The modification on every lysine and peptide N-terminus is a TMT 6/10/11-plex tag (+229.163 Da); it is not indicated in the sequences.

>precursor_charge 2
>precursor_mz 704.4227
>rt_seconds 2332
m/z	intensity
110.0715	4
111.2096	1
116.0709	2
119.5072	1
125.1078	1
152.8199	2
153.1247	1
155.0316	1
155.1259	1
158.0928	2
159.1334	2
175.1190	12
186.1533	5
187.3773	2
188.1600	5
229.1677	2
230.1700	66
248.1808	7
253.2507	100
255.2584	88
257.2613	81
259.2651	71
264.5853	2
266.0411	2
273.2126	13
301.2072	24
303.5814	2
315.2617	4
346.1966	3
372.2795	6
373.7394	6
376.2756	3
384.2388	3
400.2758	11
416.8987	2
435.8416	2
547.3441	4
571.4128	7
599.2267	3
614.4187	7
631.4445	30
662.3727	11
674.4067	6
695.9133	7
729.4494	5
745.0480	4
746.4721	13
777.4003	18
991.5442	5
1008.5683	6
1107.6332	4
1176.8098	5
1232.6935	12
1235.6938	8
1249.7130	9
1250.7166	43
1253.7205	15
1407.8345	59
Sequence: AVFDDKVR
Est. probability: 0.99
Modifications: only the fixed ones; Formula: C58[13C]8H108N14[15N]2O17; Monoisotopic mass: 1406.8287 Da; Share of listed intensity explained: 38%; Cleavages seen: 6 of 7; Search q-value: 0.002; Measured neutral mass: 1406.831 Da; Residues whose order the peaks leave open: K6-V7
Annotated peaks: 175.1190: y1 | 631.4445: y3 | 746.4721: y4 | 373.7394: y4(2+) | 1008.5683: y6 | 1107.6332: y7 | 301.2072: b1 | 400.2758: b2 | 547.3441: b3 | 662.3727: b4 | 777.4003: b5 | 158.0928: y1-NH3 | 614.4187: y3-NH3 | 729.4494: y4-NH3 | 991.5442: y6-NH3 | 273.2126: a1 | 372.2795: a2 | 695.9133: precursor-NH3(2+) | 1407.8345: precursor | 230.1700: cleaved tag

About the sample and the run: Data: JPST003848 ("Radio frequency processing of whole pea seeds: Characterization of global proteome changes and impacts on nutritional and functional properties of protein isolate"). Sample origin: Lathyrus oleraceus subsp. oleraceus. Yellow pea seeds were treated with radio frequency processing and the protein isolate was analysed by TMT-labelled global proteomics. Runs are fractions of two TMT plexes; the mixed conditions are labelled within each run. Sample details: material: seed protein isolate. For digestion, trypsin was used. Spectra from Q Exactive.